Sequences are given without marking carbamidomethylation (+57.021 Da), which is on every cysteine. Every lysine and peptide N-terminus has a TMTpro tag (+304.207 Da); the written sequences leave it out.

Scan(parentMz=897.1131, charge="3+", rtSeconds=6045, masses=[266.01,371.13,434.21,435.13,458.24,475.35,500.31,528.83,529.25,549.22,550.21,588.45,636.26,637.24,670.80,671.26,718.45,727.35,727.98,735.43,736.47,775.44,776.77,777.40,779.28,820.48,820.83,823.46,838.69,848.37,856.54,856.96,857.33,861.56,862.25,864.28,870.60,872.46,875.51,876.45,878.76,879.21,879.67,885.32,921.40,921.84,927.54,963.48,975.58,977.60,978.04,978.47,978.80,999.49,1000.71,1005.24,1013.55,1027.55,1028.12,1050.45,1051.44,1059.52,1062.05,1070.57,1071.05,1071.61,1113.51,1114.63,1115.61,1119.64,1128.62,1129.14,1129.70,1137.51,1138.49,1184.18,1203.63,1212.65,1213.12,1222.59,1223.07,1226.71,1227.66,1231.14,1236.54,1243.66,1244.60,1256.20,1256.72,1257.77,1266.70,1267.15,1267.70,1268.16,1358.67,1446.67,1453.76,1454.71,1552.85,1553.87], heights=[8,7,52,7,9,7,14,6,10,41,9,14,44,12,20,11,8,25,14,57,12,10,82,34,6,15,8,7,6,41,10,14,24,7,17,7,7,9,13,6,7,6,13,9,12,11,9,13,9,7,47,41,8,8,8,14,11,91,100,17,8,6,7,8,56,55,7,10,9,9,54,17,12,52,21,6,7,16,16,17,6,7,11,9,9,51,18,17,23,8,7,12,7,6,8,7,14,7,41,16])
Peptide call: GILFYTEDPIVSSDIVSDPASC
Confidence: high
Molecular formula: C113[13C]7H186N24[15N]2O41S | Monoisotopic mass: 2688.3165 Da | Precursor error: +0.4 ppm | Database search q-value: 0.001 | Taxon: Streptomyces formicae | Order taken from the database: G1-I2, F4-T6, E7-D8, P9-I10, P19-A20
What each peak is:
y2	266.01
y4	434.21
y4 iso1	435.13
b2	475.35
y5	549.22
y5 iso1	550.21
b3	588.45
y6	636.26
y6 iso1	637.24
b4 or y7	735.43
b11 2+	776.77
b12 2+	820.48
y8	848.37
a5	870.60
b14 2+	921.40
y9	963.48
b15 2+	978.04
b6	999.49
b16 2+	1027.55
y10	1050.45
y10 iso1	1051.44
b17-H2O 2+	1062.05
b17 2+	1071.05
b18-H2O 2+	1119.64
b7 or b18 2+	1128.62
y11	1137.51
y11 iso1	1138.49
b20-H2O 2+	1203.63
b20 2+	1213.12
y12	1236.54
b8	1243.66
b8 iso1	1244.60
b21 2+	1256.20
y14	1446.67
b10	1453.76
b10 iso1	1454.71
b11	1552.85
b11 iso1	1553.87

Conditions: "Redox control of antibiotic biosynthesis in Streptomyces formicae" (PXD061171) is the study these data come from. Material from Streptomyces formicae was analysed. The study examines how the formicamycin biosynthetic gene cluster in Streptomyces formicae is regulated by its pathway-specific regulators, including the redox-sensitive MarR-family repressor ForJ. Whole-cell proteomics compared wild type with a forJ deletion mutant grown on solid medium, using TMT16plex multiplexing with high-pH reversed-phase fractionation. Sample details: material: whole-cell biomass; medium: SFM agar; time: 5 days growth. The protease here was trypsin. Setup: Orbitrap Eclipse, CID. MS2 resolution: low (0.5 m/z tolerance).